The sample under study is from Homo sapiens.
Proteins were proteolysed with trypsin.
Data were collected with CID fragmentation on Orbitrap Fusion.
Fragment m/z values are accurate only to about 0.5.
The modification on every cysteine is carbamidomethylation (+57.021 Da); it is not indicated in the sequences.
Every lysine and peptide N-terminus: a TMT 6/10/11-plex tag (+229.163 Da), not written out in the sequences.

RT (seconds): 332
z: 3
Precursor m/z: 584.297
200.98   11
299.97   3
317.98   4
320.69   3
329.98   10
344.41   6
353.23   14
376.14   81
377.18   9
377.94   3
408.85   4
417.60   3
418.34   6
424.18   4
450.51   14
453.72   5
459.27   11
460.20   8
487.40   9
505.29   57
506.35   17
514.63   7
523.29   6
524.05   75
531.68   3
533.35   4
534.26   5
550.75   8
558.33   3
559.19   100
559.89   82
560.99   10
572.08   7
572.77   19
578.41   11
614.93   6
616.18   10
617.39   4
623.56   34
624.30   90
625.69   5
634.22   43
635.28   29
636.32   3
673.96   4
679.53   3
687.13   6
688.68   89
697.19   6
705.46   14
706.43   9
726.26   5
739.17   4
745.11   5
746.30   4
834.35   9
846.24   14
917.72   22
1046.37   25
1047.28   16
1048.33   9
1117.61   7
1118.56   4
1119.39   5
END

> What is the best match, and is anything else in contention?
EGEEATAEAEEK
Certainty: 99%

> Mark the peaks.
353.23 y4++, 376.14 y1+, 377.18 y1+ isotope, 417.60 y5++, 459.27 b7++, 505.29 y2+, 506.35 y2+ isotope, 514.63 b8-H2O++, 524.05 b8++, 559.19 b9++, 578.41 p-H2O+++, 616.18 y3-H2O+, 623.56 b10++, 634.22 y3+, 688.68 b11++, 705.46 y4+, 745.11 b5+, 834.35 y5+, 846.24 b6+, 1046.37 b8+, 1047.28 b8+ isotope, 1117.61 b9+, 1118.56 b9+ isotope

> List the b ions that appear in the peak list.
b5, b6, b7, b8, b9, b10 and b11.

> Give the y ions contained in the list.
y1, y2, y3, y4 and y5.

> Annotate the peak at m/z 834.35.
The ion y5+ gives the peak at m/z 834.35; it corresponds to the last 5 residues (EAEEK), charge 1+.

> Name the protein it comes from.
Protein flightless-1 homolog (FLII, Q13045), residues 963 to 974.